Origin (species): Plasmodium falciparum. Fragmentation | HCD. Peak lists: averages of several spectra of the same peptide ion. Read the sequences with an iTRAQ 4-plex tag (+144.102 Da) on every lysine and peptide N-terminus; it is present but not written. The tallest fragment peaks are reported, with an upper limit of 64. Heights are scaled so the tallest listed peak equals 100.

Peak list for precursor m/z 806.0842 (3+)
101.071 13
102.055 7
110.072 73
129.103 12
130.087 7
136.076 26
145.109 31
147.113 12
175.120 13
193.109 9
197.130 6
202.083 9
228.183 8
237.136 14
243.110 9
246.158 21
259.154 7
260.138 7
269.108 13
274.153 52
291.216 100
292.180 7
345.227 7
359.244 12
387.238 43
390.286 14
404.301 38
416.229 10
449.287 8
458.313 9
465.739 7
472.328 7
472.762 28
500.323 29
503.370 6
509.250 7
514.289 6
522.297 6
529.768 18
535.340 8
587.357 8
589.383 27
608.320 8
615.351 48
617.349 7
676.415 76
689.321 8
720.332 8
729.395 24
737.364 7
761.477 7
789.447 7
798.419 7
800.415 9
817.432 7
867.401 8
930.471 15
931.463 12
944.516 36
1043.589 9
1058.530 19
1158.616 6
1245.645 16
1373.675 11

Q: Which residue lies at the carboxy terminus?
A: Lysine [K].

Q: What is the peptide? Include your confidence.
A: {"EILDNSNQLSDVHMSGQLK": "very high"}

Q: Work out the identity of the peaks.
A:
| m/z | ion |
|---|---|
| 291.216 | y1 |
| 676.415 | y5 |
| 110.072 | imm. H |
| 274.153 | b1 |
| 615.351 | b4 |
| 387.238 | b2 |
| 404.301 | y2 |
| 944.516 | y7 |
| 145.109 | tag ion |
| 500.323 | b3 |
| 472.762 | y7²⁺ |
| 589.383 | y4 |
| 729.395 | b5 |
| 246.158 | a1 |
| 1058.530 | b8 |
| 1245.645 | y10 |
| 930.471 | b7 |
| 237.136 | internal VH |
| 269.108 | internal HM |
| 101.071 | imm. Q |
| 359.244 | a2 |
| 931.463 | b7 M+1 |
| 1373.675 | b11 |
| 243.110 | internal NQ |
| 1043.589 | y8 |
| 800.415 | precursor-NH3³⁺ |
| 202.083 | internal NS |
| 587.357 | a4 |
| 798.419 | b6-H2O |
| 789.447 | y6-H2O |
| 102.055 | imm. E |
| 472.328 | a3 |
| 522.297 | y8²⁺ |
| 1158.616 | y9 |

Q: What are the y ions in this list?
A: y1, y2, y4, y5, y7, y8, y9 and y10.

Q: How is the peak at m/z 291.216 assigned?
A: The ion y1 accounts for m/z 291.216: the last residue (K), charge 1+.

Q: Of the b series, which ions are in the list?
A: b1, b2, b3, b4, b5, b7, b8 and b11.